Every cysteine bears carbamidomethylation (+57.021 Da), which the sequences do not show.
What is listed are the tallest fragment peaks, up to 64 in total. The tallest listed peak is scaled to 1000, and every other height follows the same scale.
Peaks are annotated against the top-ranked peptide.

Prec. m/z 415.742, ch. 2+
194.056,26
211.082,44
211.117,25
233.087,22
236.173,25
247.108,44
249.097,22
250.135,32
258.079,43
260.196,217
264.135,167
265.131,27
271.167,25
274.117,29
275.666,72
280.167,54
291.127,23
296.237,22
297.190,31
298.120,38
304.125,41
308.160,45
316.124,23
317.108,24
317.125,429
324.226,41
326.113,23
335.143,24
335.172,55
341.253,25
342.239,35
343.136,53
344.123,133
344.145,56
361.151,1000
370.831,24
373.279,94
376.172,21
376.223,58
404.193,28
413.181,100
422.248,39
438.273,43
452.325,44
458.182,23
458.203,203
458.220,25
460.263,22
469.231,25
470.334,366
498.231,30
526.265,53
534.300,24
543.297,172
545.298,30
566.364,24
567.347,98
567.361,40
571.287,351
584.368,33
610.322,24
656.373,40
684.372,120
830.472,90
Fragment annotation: y2 at 260.196, y3 at 373.279, y4 at 470.334, b3 at 361.151, b4 at 458.203, b5 at 571.287, b6 at 684.372, b3-NH3 at 344.123, a5 at 543.297, a6 at 656.373, precursor at 830.472, internal-PLI at 324.226
Ranking:
#1 VNM(ox)PLIK (prob. 0.50)
#2 VM(ox)NPLIK (prob. 0.15)
The peaks leave doubt about the order of one residue pair.
Neutral mass: 829.469 Da

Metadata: Organism of origin: Caulobacter vibrioides NA1000. Experimental condition: strain: NA1000; material: whole cells. Peptides were generated by digestion with trypsin. The experiment used timsTOF Pro as its mass spectrometer.